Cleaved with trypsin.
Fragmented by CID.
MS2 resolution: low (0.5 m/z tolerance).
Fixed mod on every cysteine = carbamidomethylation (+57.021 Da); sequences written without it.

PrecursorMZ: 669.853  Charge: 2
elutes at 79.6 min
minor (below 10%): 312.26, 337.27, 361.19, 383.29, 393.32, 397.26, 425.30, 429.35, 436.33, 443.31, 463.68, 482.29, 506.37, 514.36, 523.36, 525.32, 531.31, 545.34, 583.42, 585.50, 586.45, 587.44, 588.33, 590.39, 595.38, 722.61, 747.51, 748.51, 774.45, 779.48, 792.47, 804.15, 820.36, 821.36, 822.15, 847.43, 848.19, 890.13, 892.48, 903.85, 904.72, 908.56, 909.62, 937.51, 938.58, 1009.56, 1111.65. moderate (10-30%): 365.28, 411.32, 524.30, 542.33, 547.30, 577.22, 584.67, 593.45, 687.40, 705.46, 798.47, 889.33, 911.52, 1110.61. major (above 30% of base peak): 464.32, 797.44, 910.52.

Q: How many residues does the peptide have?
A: Residue count: 12.

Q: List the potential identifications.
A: EVTVLYSPSSTR
Certainty: confident, 99%

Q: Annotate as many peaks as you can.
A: 312.26 b3-H2O | 411.32 b4-H2O | 429.35 b4 | 514.36 a5 | 524.30 b5-H2O | 525.32 b5-H2O isotope | 542.33 b5 | 547.30 y5 | 687.40 b6-H2O | 705.46 b6 | 774.45 b7-H2O | 779.48 y7-H2O | 792.47 b7 | 797.44 y7 | 798.47 y7 isotope | 892.48 y8-H2O | 910.52 y8 | 911.52 y8 isotope | 1009.56 y9 | 1110.61 y10 | 1111.65 y10 isotope

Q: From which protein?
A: Uncharacterized protein (B9G79_03460, A0A1Z3ND48, Bdellovibrio bacteriovorus), residues 106 to 117.

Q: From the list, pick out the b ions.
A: b4, b5, b6 and b7.

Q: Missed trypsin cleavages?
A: Zero.

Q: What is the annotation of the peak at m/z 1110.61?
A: m/z 1110.61 represents y10, namely the last 10 residues (TVLYSPSSTR), charge 1+.